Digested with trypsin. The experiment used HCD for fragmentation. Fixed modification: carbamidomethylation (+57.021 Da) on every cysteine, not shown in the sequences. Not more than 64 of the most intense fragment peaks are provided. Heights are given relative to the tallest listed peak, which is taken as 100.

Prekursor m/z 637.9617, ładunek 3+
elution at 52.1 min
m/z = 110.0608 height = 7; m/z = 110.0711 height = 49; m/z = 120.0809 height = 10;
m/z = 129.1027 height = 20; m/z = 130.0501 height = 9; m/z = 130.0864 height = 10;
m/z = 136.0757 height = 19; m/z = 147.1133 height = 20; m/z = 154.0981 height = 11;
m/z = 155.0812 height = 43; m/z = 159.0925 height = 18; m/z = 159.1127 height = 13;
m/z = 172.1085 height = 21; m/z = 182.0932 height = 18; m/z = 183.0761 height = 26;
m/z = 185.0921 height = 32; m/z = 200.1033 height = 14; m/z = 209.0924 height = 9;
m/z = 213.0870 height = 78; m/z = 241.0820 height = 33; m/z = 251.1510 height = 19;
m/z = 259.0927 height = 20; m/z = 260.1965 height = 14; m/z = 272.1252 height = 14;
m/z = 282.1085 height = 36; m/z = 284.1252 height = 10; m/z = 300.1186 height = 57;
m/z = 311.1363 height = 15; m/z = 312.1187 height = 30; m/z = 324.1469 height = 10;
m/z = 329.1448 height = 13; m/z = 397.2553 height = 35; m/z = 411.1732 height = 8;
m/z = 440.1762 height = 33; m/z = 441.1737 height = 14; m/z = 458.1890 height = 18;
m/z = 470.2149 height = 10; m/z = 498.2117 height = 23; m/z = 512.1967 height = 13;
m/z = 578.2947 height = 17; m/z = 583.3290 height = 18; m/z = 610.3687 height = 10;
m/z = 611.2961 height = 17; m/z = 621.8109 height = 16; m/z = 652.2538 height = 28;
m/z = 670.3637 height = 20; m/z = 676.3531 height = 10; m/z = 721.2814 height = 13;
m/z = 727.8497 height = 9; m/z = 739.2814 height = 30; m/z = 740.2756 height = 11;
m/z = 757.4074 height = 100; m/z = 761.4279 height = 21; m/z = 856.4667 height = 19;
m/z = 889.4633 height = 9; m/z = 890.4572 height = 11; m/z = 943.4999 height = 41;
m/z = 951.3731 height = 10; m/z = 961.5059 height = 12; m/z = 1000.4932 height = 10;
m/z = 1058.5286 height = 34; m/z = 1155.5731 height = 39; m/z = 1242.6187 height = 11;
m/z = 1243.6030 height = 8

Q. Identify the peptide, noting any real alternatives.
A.
* QAEEPDSPDSVSSWHLK - very strong, 99%

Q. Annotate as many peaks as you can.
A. imm(H) = 110.0711; y1-18 = 129.1027; y1-17 = 130.0864; y1 = 147.1133; imm(W) = 159.0925; a2 = 172.1085; b2-18 = 182.0932; b2-17 = 183.0761; int. SP = 185.0921; b2 = 200.1033; int. PD = 213.0870; int. EE-18 = 241.0820; int. HL = 251.1510; int. EE = 259.0927; y2 = 260.1965; int. PDS-18 = 282.1085; int. PDS = 300.1186; b3-18 = 311.1363; b3-17 = 312.1187; int. WH = 324.1469; b3 = 329.1448; y3 = 397.2553; b4-18 = 440.1762; b4 = 458.1890; int. SSWH = 498.2117; int. PDSPD = 512.1967; y10^2 = 578.2947; y4 = 583.3290; y11^2 = 621.8109; b6-18 = 652.2538; y5 = 670.3637; y13^2 = 727.8497; b7-18 = 739.2814; b7-17 = 740.2756; y6 = 757.4074; y7 = 856.4667; y8 = 943.4999; b9-18 = 951.3731; y9 = 1058.5286; y10 = 1155.5731; y11 = 1242.6187

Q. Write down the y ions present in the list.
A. y1, y2, y3, y4, y5, y6, y7, y8, y9, y10, y11 and y13.

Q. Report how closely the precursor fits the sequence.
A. Calculated m/z 637.9622 implies an error of -0.7 ppm.